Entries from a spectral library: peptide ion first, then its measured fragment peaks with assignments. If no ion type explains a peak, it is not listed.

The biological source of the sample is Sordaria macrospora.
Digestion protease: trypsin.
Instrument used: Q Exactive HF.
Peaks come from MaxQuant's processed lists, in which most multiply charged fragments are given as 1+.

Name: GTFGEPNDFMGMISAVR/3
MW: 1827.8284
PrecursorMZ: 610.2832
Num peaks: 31
158.093 5 y1-NH3
159.077 6 b2
175.119 26 y1
187.072 8 internal GE
189.070 4 internal MG
205.097 4 internal FG
212.104 11 internal PN
217.138 16 internal MI-CO
245.132 5 internal MI
257.161 6 y2-NH3
274.188 6 y2
288.135 7 b3-H2O
327.130 39 internal PND
334.139 11 internal FGE
345.224 15 y3
432.258 85 y4
474.198 19 b5-H2O
492.209 7 b5
545.343 58 y5
676.382 18 y6
733.404 100 y7
800.319 7 b8-H2O
818.328 8 b8
864.445 37 y8
947.385 8 b9-H2O
965.399 4 b9
1011.511 10 y9
1126.546 4 y10
1135.449 4 b11-H2O
1240.578 4 y11
1337.631 9 y12
Estimated confidence: almost certain

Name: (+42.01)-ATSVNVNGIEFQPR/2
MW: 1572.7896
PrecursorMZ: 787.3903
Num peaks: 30
120.081 14 Imm-F
175.119 15 y1
186.124 6 internal VN-CO
187.108 6 a2
197.092 15 b2-H2O
214.119 13 internal VN
215.103 10 b2
255.145 8 y2-NH3
272.172 49 y2
284.124 99 b3-H2O
301.150 9 internal SVN
302.136 23 b3
373.209 14 a4
383.193 67 b4-H2O
400.231 16 y3
401.201 32 b4
487.255 6 a5
515.246 10 b5
547.300 26 y4
614.315 25 b6
676.341 42 y5
785.376 6 b8
789.423 6 y6
846.450 41 y7
943.465 16 y8-NH3
960.491 100 y8
1059.561 41 y9
1156.576 19 b11-H2O
1173.601 88 y10
1272.663 6 y11
Estimated confidence: highly likely